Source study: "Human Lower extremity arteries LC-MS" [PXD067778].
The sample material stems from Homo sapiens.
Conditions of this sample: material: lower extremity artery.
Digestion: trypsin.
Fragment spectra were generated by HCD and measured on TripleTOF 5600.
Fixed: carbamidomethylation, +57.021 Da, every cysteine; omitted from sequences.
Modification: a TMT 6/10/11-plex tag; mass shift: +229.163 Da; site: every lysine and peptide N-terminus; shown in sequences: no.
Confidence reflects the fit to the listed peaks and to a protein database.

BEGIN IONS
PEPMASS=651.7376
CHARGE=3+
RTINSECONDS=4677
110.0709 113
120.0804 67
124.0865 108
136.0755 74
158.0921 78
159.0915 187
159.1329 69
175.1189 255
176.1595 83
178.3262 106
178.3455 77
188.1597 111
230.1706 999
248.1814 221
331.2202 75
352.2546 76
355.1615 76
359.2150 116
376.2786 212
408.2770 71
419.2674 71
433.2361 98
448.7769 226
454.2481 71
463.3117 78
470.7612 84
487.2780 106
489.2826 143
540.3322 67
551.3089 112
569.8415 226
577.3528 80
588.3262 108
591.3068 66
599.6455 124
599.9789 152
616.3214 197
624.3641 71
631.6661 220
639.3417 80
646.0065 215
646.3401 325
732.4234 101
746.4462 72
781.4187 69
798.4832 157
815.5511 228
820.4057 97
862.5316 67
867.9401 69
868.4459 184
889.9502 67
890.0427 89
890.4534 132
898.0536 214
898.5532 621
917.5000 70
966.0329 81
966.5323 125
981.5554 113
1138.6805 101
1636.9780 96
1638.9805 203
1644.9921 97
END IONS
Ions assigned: 230.17 whole tag, 376.28 y1, 408.28 b3++, 463.31 y2, 540.33 b5++, 569.84 y8++, 577.35 y3, 815.55 b3, 1138.68 y8
Peptide: LKDLEALLNSK + a sodium ion in place of a proton (+21.982 Da) (site open)
Assignment confidence: tentative